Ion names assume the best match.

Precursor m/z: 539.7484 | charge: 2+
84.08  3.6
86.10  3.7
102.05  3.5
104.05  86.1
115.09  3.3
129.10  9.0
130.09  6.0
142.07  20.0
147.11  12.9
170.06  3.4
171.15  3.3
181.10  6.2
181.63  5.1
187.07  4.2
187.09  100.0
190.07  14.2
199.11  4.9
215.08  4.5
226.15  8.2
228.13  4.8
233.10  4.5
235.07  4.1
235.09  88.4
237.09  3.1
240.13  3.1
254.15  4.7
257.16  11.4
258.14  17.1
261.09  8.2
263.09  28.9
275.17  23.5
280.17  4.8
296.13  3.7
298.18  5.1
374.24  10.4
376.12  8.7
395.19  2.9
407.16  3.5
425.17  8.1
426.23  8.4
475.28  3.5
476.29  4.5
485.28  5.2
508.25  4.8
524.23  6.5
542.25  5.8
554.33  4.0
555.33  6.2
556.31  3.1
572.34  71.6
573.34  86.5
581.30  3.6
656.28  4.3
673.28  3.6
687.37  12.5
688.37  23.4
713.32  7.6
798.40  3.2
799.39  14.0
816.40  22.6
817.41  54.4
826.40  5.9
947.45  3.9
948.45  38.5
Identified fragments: y1 = 147.11 | y2 = 275.17 | y3 = 374.24 | y4 = 475.28 | y5 = 572.34 | y6 = 687.37 | y7 = 816.40 | y8 = 947.45 | b2 = 263.09 | y1-H2O = 129.10 | y1-NH3 = 130.09 | y2-H2O = 257.16 | y2-NH3 = 258.14 | y5-H2O = 554.33 | y7-H2O = 798.40 | a2 = 235.09 | internal PT-H2O = 181.10 | internal PT = 199.11 | internal VQ = 228.13 | internal ME-CO = 233.10 | internal ME = 261.09 | internal PTV-H2O = 280.17 | internal PTV = 298.18 | internal MED = 376.12 | internal PTVQ = 426.23 | immonium K-NH3 = 84.08 | immonium E = 102.05 | immonium M = 104.05
ID: MMEDPTVQK (confident)
Mods: none
Formula: C44H75N11O16S2
Calculated monoisotopic mass: 1077.4835 Da
Mass error: -1.1 ppm
Bonds covered: 8 of 8
Neutral mass: 1077.482 Da
Order not shown by the fragments: none

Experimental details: Derived from Arabidopsis thaliana. Sample details: genotype: DCS1 overexpression (YFP tag); treatment: immunoprecipitation bait DCS1 (YFP tag). Proteolysis was carried out with trypsin. Spectra were acquired by HCD fragmentation; the instrument was Orbitrap Fusion.